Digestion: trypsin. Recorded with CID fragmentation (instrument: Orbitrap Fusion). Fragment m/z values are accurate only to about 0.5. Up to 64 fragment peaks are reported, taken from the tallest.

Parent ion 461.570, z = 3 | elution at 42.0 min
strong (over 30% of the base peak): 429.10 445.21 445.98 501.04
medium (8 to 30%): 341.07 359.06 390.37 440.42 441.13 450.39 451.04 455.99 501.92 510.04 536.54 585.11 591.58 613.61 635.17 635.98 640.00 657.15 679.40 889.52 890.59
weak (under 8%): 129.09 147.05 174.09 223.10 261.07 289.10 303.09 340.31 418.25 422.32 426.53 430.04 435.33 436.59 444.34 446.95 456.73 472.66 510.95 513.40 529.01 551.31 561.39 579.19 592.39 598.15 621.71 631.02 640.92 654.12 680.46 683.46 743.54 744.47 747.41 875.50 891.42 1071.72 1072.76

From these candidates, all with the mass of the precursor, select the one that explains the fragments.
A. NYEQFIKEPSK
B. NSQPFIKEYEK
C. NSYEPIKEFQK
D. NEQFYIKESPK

(C)

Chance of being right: 99%
Assigned peaks: 147.05 is y1; 174.09 is a2; 422.32 is y3; 445.21 is y7++; 455.99 is parent-H2O+++; 501.04 is y8-H2O++; 510.04 is y8++; 551.31 is y4; 591.58 is y9++; 635.17 is y10++; 679.40 is y5; 680.46 is y5 isotope; 889.52 is y7; 890.59 is y7 isotope